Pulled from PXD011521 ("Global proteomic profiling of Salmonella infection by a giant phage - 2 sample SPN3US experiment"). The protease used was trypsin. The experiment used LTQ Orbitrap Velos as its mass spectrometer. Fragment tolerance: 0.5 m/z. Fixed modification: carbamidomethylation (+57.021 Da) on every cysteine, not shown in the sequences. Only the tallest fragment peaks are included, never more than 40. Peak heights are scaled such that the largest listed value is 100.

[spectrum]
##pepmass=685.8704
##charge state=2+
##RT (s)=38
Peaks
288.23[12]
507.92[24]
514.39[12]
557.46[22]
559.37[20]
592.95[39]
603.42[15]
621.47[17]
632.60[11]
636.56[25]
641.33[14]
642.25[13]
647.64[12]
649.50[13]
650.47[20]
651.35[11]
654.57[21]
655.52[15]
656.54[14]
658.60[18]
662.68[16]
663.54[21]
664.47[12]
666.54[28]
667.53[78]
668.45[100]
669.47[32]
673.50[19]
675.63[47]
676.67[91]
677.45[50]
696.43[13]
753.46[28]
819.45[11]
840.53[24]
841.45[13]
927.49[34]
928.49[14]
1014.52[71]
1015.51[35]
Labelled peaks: 507.92 -> y10++, 557.46 -> y11++, 559.37 -> y5+, 592.95 -> y12++, 636.56 -> y13++, 676.67 -> precursor-H2O++, 696.43 -> y6+, 753.46 -> y7+, 840.53 -> y8+, 841.45 -> y8+ 13C, 927.49 -> y9+, 928.49 -> y9+ 13C, 1014.52 -> y10+, 1015.51 -> y10+ 13C
Top hit: VSAVSSSGHSLLAR
Match probability: 99%
Error: -3.7 ppm; Bond coverage: 9 of 13; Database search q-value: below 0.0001; Order taken from the database: S10-R14